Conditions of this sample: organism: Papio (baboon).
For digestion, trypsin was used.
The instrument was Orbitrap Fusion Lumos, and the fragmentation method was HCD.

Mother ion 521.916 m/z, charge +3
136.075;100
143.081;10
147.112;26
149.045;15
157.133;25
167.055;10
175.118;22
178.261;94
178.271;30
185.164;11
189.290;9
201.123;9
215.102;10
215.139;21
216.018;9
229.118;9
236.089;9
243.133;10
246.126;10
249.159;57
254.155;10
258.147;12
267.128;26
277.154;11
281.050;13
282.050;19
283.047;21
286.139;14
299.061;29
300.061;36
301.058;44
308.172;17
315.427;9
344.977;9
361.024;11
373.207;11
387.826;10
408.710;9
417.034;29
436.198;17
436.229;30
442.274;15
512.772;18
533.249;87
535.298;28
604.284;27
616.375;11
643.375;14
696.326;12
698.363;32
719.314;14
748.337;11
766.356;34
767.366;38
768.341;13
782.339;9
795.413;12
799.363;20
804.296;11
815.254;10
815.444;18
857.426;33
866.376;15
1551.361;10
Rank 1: LH(cam)QVYFDAPTC(cam)R
Estimated confidence: 0.40
Competing matches: (cam)-LHQVYFDAPTC(cam)R 0.30; anything else 0.30
These differ only in where the modification sits.
Observed mass: 1562.726 Da
Fragment assignments (first sequence): Imm-Y 136.075 | y1+ 175.118 | y4++ 267.128 | b2+ 308.172 | y3+ 436.198 | b3+ 436.229 | y4+ 533.249 | b4+ 535.298 | y5+ 604.284 | b5+ 698.363 | y6+ 719.314 | y7+ 866.376